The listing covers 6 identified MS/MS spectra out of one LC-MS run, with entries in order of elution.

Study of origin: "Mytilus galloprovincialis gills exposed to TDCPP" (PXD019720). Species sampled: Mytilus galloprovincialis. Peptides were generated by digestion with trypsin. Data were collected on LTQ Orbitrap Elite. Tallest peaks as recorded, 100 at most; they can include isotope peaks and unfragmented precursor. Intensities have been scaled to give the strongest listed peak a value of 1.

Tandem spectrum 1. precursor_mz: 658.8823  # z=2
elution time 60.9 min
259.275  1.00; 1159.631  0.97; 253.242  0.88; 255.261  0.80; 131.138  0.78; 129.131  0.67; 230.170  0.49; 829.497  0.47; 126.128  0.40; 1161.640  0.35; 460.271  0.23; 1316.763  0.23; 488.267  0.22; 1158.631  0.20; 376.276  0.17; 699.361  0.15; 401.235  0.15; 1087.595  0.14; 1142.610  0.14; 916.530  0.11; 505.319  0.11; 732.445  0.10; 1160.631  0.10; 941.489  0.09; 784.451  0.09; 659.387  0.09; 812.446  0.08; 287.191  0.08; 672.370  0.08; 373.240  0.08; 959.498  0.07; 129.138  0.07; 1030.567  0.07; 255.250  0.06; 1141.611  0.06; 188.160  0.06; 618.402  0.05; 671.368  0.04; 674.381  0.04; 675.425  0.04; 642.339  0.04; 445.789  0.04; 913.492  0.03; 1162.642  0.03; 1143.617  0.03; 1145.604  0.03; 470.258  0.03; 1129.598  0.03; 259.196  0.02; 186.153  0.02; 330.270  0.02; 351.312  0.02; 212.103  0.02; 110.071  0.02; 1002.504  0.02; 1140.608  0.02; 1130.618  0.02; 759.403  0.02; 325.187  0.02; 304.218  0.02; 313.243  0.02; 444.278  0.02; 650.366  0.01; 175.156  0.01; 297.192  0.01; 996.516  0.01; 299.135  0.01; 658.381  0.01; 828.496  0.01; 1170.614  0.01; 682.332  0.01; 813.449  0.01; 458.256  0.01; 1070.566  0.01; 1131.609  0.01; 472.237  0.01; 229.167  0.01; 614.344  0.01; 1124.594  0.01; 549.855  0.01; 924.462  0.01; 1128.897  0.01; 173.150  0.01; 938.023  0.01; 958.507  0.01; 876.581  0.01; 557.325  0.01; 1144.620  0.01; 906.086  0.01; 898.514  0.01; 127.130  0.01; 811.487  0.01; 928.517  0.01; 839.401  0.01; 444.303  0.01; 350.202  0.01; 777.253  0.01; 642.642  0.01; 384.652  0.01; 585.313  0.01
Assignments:
131.14,tag reporter
129.13,tag reporter
230.17,cleaved tag
829.50,y(6)
126.13,tag reporter
460.27,a(3)
1316.76,parent
488.27,b(3)
376.28,y(1)
699.36,b(6)
401.24,b(2)
916.53,y(7)
505.32,y(2)
732.45,y(5)
941.49,b(8)
784.45,a(7)
812.45,b(7)
287.19,b(1)
373.24,a(2)
129.14,tag reporter
1030.57,y(8)
618.40,y(3)
671.37,a(6)
675.43,y(4)
642.34,b(5)
913.49,a(8)
470.26,b(3)-H2O
259.20,a(1)
212.10,internal-PGG
325.19,internal-PGGI
650.37,parent-NH3²⁺
299.14,internal-NSP
682.33,b(6)-NH3
813.45,b(7) isotope
614.34,a(5)
924.46,b(8)-NH3
557.33,a(4)
898.51,y(7)-H2O
127.13,tag reporter
811.49,y(6)-H2O
585.31,b(4)
Hits: {"(+229.16)-GNSPGGIEK(+229.16)": "high, 99%"}
Molecular formula: C51[13C]8H99N13[15N]2O18
Calculated monoisotopic mass: 1315.7502 Da
Share of listed intensity explained: 48%
Bonds covered: 8 of 8

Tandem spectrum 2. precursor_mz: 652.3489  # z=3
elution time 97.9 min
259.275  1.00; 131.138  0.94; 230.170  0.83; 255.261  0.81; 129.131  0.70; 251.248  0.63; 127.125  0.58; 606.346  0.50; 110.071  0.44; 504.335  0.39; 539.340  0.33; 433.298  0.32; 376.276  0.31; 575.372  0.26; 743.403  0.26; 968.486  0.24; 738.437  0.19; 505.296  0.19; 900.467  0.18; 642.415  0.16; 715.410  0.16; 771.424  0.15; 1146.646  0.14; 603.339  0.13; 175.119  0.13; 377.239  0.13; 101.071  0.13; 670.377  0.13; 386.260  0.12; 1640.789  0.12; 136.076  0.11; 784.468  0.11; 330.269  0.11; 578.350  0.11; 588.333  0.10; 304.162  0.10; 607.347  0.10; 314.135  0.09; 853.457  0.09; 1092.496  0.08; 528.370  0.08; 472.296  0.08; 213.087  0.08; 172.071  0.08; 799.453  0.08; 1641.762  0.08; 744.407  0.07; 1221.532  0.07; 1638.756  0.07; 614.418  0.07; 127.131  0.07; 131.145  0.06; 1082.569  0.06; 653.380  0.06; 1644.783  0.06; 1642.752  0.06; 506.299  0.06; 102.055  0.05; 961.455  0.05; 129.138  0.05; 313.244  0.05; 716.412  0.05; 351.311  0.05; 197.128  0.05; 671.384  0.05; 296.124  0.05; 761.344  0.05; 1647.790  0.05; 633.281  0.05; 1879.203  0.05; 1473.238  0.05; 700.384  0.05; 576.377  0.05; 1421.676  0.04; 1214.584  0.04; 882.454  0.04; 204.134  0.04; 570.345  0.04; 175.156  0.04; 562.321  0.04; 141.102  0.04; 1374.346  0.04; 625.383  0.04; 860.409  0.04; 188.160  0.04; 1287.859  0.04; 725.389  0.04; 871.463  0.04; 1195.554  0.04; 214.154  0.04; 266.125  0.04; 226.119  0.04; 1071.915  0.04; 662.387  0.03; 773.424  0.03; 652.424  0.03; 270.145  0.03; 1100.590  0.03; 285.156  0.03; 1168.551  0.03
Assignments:
131.14,tag reporter
230.17,cleaved tag
129.13,tag reporter
127.13,tag reporter
175.12,y(1)
377.24,b(1)
101.07,immonium Q
304.16,y(2)
1092.50,y(9)
1221.53,y(10)
127.13,tag reporter
131.15,tag reporter
102.06,immonium E
961.46,y(8)
129.14,tag reporter
761.34,y(6)
633.28,y(5)
882.45,b(11)-NH3²⁺
860.41,y(7)
Hits: {"(+229.16)-FK(+229.16)EMTVQAEEER": "fairly high, 90%"}
Molecular formula: C79[13C]8H141N19[15N]2O27S
Calculated monoisotopic mass: 1954.0236 Da
Share of listed intensity explained: 29%
Bonds covered: 9 of 11

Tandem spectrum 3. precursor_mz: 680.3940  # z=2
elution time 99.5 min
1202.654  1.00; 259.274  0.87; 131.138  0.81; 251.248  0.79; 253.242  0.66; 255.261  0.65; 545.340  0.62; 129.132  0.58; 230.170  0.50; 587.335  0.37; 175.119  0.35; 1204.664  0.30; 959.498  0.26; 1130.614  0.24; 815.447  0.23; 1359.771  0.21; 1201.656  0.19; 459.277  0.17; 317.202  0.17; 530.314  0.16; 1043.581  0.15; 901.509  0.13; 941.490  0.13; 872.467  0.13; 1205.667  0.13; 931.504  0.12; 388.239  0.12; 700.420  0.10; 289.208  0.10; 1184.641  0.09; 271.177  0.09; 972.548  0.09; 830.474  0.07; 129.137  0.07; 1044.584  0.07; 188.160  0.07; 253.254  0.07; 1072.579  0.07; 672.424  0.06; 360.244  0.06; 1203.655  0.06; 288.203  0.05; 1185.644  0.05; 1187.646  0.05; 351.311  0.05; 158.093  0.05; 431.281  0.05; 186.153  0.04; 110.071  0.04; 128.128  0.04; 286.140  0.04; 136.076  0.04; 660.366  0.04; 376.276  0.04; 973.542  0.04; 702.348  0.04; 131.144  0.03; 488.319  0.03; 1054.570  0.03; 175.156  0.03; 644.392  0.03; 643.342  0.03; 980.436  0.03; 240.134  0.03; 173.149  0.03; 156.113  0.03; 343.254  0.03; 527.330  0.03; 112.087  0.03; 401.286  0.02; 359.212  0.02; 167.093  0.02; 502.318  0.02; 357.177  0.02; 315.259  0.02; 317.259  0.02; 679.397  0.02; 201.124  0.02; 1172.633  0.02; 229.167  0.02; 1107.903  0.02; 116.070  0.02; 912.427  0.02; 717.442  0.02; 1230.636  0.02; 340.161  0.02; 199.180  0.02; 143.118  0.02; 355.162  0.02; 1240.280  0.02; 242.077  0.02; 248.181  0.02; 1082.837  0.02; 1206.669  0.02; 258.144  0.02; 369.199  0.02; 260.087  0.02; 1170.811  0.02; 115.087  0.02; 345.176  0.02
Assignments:
131.14,tag reporter
545.34,y(5)
129.13,tag reporter
230.17,cleaved tag
587.34,b(5)
175.12,y(1)
959.50,b(9)
815.45,b(7)
1359.77,parent
459.28,b(3)
317.20,b(1)
530.31,b(4)
1043.58,y(11)
901.51,y(9)
941.49,b(9)-H2O
872.47,b(8)
931.50,a(9)
388.24,b(2)
700.42,b(6)
289.21,a(1)
271.18,y(2)-NH3
972.55,y(10)
830.47,y(8)
129.14,tag reporter
1044.58,a(10)
1072.58,b(10)
672.42,a(6)
360.24,a(2)
288.20,y(2)
158.09,y(1)-NH3
431.28,a(3)
128.13,tag reporter
286.14,internal-GID
660.37,y(6)
131.14,tag reporter
488.32,y(4)
1054.57,b(10)-H2O
643.34,y(6)-NH3
240.13,internal-GSI-H2O
527.33,y(5)-H2O
112.09,immonium R-NH3
401.29,y(3)
502.32,a(4)
357.18,internal-AGID
242.08,internal-DGS-H2O
258.14,internal-GSI
260.09,internal-DGS
Hits: {"(+229.16)-SAAAGIDGSIIR": "high, 99%"}
Molecular formula: C55[13C]4H103N16[15N]O19
Calculated monoisotopic mass: 1358.7721 Da
Share of listed intensity explained: 52%
Bonds covered: 11 of 11

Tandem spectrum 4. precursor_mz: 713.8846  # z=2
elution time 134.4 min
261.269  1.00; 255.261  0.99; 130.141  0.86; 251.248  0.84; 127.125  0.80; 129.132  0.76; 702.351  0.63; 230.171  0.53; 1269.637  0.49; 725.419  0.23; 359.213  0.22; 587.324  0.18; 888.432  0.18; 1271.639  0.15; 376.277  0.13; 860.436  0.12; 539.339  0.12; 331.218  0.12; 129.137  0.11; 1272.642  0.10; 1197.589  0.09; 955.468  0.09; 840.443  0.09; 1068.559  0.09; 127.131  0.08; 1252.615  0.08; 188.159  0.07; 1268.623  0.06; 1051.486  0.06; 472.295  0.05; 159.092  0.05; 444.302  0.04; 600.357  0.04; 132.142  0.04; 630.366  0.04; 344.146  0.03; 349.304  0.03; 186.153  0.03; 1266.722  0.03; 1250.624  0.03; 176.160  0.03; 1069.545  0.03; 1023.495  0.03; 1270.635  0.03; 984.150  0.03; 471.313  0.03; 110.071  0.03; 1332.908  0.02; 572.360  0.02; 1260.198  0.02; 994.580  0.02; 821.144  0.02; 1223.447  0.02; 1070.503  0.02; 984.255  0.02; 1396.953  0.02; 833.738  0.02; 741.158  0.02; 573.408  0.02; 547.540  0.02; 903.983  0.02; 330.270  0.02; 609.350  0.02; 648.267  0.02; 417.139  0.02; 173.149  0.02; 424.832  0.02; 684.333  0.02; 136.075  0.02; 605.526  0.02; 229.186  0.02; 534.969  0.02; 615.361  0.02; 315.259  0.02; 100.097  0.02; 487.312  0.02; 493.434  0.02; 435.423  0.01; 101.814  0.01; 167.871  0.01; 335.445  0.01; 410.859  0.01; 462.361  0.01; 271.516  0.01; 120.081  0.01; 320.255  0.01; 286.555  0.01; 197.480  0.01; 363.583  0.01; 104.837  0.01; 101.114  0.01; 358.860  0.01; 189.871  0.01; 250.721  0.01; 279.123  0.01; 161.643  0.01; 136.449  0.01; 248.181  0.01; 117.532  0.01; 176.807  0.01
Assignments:
130.14,tag reporter
127.13,tag reporter
129.13,tag reporter
702.35,b(4)
230.17,cleaved tag
725.42,y(3)
359.21,b(1)
587.32,b(3)
888.43,b(5)
376.28,y(1)
860.44,a(5)
539.34,y(2)
331.22,a(1)
129.14,tag reporter
955.47,y(5)
840.44,y(4)
1068.56,y(6)
127.13,tag reporter
1051.49,b(6)
472.30,b(2)
159.09,immonium W
444.30,a(2)
344.15,internal-LDD
1023.50,a(6)
417.14,internal-DDW
684.33,b(4)-H2O
136.08,immonium Y
Hits: {"(+229.16)-ELDDWYK(+229.16)": "high, 99%"}
Molecular formula: C61[13C]8H101N11[15N]2O19
Calculated monoisotopic mass: 1425.7546 Da
Share of listed intensity explained: 53%
Bonds covered: 6 of 6

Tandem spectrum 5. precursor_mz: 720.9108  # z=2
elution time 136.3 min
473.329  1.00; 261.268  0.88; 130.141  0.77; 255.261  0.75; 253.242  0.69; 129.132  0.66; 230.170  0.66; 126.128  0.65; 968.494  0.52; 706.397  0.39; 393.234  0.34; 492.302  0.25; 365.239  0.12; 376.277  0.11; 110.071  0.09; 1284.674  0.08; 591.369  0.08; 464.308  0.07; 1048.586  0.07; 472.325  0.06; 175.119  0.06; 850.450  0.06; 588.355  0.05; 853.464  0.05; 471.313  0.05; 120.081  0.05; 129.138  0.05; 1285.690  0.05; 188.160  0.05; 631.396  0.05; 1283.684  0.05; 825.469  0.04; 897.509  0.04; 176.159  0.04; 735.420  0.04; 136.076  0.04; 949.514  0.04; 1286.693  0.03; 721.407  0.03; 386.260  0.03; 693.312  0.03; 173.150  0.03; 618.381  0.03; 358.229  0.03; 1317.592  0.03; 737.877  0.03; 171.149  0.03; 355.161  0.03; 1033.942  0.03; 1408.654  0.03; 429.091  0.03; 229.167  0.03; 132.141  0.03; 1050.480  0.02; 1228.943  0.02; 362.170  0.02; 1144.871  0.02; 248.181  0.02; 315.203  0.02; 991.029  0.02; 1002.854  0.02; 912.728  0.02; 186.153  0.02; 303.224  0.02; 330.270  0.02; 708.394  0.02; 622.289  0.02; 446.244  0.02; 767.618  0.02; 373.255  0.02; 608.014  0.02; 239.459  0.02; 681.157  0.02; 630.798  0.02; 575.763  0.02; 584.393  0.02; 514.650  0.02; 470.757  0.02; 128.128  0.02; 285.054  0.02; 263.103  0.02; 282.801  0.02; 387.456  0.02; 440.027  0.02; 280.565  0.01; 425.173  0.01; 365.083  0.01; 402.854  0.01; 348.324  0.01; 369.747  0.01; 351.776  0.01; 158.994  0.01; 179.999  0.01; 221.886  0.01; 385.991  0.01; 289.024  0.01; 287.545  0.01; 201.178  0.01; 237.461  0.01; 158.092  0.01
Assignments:
473.33,y(2)
130.14,tag reporter
129.13,tag reporter
230.17,cleaved tag
126.13,tag reporter
968.49,b(6)
706.40,b(4)
393.23,b(1)
492.30,b(2)
365.24,a(1)
376.28,y(1)
591.37,b(3)
464.31,a(2)
1048.59,y(7)
850.45,y(5)
588.36,y(3)
853.46,b(5)
120.08,immonium F
129.14,tag reporter
825.47,a(5)
735.42,y(4)
136.08,immonium Y
949.51,y(6)
362.17,internal-VDF
128.13,tag reporter
263.10,internal-DF
Hits: {"(+229.16)-YVVDFDPK(+229.16)": "high, 99%"}
Molecular formula: C63[13C]8H107N11[15N]2O18
Calculated monoisotopic mass: 1439.8066 Da
Share of listed intensity explained: 60%
Bonds covered: 7 of 7

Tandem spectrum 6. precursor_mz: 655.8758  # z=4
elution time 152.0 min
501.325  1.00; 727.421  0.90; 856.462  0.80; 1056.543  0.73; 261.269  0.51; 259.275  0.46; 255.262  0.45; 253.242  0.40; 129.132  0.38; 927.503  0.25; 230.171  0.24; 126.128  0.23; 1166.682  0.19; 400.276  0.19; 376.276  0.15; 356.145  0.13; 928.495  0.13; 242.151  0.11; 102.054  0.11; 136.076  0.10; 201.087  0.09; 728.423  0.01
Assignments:
501.33,b(3)
727.42,b(5)
856.46,b(6)
1056.54,b(8)
129.13,tag reporter
927.50,b(7)
230.17,cleaved tag
126.13,tag reporter
400.28,b(2)
376.28,y(1)
356.15,internal-PEE
242.15,internal-LQ
102.05,immonium E
136.08,immonium Y
201.09,internal-EA
728.42,b(5) isotope
Hits: {"(+229.16)-GLTPEEAELQYLENAK(+229.16)K(+229.16)": "fairly high, 90%"}
Molecular formula: C109[13C]12H197N24[15N]3O36
Calculated monoisotopic mass: 2619.4728 Da
Share of listed intensity explained: 72%
Bonds covered: 7 of 16